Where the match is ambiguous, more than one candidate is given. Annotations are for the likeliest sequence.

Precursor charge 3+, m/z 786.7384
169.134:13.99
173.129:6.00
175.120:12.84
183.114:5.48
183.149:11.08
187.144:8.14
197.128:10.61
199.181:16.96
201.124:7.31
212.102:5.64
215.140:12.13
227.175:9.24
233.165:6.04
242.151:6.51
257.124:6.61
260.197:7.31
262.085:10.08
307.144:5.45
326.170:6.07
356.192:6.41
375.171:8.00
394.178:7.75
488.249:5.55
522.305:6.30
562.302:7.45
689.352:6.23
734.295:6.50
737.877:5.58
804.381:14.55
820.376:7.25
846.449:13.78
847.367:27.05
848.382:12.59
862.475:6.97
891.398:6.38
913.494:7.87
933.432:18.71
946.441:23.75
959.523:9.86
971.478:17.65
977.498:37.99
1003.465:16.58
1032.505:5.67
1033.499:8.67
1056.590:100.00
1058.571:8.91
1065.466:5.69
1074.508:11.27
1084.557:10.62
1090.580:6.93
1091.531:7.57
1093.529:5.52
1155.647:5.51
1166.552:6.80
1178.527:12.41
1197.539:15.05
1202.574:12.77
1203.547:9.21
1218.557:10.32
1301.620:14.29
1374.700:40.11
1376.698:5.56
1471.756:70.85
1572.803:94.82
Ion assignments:
- 307.144: y2
- 562.302: y5
- 846.449: y9
- 959.523: y10
- 1056.590: y11
- 1155.647: y12
- 734.295: b7
- 847.367: b8
- 946.441: b9
- 1003.465: b10
- 1074.508: b11
- 1202.574: b12
- 1301.620: b13
- 242.151: internal-LGA
- 257.124: internal-GAQ
- 356.192: internal-VGAQ
Likeliest peptide: HFYGGN[Deamidated]GIVGAQVPLGAGVALAC[Carbamidomethyl]K via the M+1 peak - 90%
Monoisotopic mass: 2356.1998 Da; Matched intensity: 30%; Bond coverage: 11 of 23; Taxon: Danio rerio; Observed mass: 2357.193 Da (M+1 peak)

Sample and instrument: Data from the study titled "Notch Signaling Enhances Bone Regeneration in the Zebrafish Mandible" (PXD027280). In terms of species, the sample is from Danio rerio. Proteolysis: trypsin. Tandem mass spectra were obtained on Q Exactive HF. Fragment peaks have been charge-reduced to 1+ wherever their charge could be determined.